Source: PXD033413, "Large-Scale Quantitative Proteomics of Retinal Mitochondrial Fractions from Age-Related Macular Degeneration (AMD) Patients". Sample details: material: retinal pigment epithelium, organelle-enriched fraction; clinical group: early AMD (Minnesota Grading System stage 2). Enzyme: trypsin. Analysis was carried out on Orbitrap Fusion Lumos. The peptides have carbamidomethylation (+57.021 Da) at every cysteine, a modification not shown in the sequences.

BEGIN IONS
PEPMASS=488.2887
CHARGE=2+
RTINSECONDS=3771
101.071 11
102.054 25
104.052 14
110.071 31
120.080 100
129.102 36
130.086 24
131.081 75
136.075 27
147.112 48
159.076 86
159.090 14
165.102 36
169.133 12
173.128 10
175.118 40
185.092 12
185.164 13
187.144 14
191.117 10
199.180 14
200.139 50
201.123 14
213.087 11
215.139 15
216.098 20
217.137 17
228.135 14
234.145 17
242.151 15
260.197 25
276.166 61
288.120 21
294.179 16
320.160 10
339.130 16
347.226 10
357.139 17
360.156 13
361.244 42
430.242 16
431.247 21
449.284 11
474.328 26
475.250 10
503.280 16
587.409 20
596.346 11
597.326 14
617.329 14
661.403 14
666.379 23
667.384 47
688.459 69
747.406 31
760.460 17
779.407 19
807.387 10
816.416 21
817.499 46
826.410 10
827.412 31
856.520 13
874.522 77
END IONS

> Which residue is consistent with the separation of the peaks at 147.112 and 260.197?
Observed 113.085, residue mass 113.084, matched to leucine or isoleucine (L/I).

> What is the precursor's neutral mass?
Multiplying (m/z − 1.00728) by 2 gives a neutral mass of 974.563 Da.

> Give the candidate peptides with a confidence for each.
TGETLLTLK - 99%

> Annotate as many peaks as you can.
159.076 b2, 874.522 y8, 131.081 a2, 688.459 y6, 147.112 y1, 817.499 y7, 361.244 y3, 129.102 y1-H2O, 474.328 y4, 102.054 Imm-E, 260.197 y2, 130.086 y1-NH3, 288.120 b3, 587.409 y5, 597.326 b6-H2O